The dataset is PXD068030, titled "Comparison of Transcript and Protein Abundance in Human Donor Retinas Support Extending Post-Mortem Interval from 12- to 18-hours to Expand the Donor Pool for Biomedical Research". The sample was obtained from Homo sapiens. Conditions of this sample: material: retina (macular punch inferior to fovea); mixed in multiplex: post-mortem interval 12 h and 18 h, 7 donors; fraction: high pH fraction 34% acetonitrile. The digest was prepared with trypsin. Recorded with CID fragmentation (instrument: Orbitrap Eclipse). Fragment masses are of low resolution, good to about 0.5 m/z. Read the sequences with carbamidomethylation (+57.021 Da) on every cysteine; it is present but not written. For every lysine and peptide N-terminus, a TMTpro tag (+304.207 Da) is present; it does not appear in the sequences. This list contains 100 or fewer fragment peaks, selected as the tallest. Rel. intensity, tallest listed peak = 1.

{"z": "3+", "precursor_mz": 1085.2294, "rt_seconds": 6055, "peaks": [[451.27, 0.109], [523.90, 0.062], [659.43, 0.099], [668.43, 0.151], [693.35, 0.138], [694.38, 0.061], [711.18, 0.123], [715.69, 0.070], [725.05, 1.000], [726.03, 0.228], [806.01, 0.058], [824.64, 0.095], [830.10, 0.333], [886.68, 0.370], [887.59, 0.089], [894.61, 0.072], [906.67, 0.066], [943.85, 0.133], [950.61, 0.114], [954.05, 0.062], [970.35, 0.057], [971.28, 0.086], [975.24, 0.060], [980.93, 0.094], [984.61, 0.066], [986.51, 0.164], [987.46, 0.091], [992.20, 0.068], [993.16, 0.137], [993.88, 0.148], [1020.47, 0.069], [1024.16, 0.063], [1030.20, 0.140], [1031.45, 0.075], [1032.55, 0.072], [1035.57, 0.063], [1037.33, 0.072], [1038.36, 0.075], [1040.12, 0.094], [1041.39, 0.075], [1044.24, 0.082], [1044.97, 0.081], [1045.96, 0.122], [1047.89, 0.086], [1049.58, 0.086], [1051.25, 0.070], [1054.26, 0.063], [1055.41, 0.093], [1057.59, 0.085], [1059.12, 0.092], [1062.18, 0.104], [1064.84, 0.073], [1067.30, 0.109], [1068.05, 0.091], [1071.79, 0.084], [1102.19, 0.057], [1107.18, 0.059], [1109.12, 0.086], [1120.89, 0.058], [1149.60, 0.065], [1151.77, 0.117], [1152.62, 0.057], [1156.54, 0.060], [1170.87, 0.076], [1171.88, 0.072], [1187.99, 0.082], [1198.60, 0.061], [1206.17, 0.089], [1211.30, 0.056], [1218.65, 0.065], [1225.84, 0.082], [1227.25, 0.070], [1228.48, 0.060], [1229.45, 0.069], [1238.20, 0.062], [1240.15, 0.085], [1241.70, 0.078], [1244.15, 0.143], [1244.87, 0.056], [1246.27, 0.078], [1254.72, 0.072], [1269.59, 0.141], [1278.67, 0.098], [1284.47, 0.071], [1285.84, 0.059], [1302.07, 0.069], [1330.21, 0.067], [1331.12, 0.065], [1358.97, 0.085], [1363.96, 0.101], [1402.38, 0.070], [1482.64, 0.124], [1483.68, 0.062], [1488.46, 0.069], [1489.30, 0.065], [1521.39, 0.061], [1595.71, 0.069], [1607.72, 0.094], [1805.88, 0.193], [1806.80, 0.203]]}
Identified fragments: {"y4": 451.27, "y10": 1041.39, "y12 +NN": 1269.59, "y14 +NV": 1482.64, "y15 +I": 1595.71, "y17 +PI": 1805.88, "b7^2+": 523.90, "b9 +MT": 1278.67, "b10^2+ +G": 668.43, "b11^2+ +I": 725.05, "b13^2+ +PI": 830.10, "b14^2+ +I": 886.68, "b15^2+ +N": 943.85, "b16^2+ +V": 993.16, "b18^2+ +NN": 1107.18, "b20^2+ +NC": 1244.15, "b22^2+ +AT": 1330.21, "b23^2+ +G": 1358.97, "b24^2+ +S": 1402.38, "b26^2+ +TA": 1488.46, "y14 iso1": 1483.68, "y17 iso1": 1806.80}
Best match: AIYHSLGMTGIPIINVNNNCATGSTALF (99%)
PTMs: only the fixed ones; Elemental formula: C137[13C]7H230N36[15N]2O43S2; Theoretical neutral mass: 3252.6596 Da; Error: +2.1 ppm; Share of listed intensity explained: 37%; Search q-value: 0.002; From protein: Sterol carrier protein 2 (SCP2, P22307); Position in protein: 75-102; Neutral mass: 3252.666 Da; Peptide ends: one end was not made by the enzyme; Order not shown by the fragments: A1-G7, M8-T9, P12-I13, N19-C20, A21-T22, T25-A26, L27-F28